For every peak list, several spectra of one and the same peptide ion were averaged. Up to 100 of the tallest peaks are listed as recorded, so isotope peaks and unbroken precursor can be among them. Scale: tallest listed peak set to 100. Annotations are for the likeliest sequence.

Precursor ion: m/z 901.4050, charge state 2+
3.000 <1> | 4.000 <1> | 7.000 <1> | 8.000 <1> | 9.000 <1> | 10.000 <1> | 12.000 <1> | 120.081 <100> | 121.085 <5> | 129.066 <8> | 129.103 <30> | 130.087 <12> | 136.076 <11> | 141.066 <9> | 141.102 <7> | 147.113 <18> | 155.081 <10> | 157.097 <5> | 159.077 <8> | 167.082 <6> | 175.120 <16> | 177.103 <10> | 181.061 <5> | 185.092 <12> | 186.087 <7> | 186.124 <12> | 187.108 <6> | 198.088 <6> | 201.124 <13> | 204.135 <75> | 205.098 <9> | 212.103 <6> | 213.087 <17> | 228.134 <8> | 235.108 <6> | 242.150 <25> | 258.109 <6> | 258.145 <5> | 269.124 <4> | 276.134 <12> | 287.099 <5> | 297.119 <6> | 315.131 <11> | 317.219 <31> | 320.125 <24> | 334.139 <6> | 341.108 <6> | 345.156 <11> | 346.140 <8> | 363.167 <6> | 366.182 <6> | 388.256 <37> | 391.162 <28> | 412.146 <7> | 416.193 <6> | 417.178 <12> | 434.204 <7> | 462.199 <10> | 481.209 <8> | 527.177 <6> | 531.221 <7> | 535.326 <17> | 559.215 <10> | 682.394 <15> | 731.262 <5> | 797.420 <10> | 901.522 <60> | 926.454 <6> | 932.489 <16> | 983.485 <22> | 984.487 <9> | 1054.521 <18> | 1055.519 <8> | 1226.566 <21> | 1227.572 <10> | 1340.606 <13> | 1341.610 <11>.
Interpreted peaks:
147.113: y1 +K
204.135: y2 +G
317.219: y3 +I
388.256: y4 +A
535.326: y5 +F
682.394: y6 +F
797.420: y7 +D
983.485: y9 +GE
1054.521: y10 +A
1226.566: y12 +GD
1340.606: y13 +N
129.066: b2 +AG
276.134: b3 +F
391.162: b4 +D
462.199: b5 +A
129.103: y1-18
130.087: y1-17
186.124: y2-18
187.108: y2-17
559.215: b6-17
731.262: b8-17
363.167: a4
434.204: a5
177.103: int(GF-28)
186.087: int(AN)
205.098: int(GF)
242.150: int(AIG)
258.109: int(AGE)
287.099: int(NGD)
320.125: int(GFD)
334.139: int(FDA)
366.182: int(FFA)
481.209: int(DFFA)
120.081: imm(F)
121.085: imm(F) iso1
984.487: y9 iso1
1055.519: y10 iso1
1227.572: y12 iso1
1341.610: y13 iso1
Candidates, best first:
1. AGFDANGDAGEDFFAIGK (confident)
Mods: none
Calculated monoisotopic mass: 1800.7955 Da
Backbone bonds with an ion: 14 of 17
From protein: Flagellar hook-associated protein 1 (flgK, P33235)
Position in protein: 315-332
Organism: Escherichia coli
Order not fixed by the main ion series: A1-G2, G7-D8, G10-E11

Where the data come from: Species: Escherichia coli. The fragmentation method was HCD.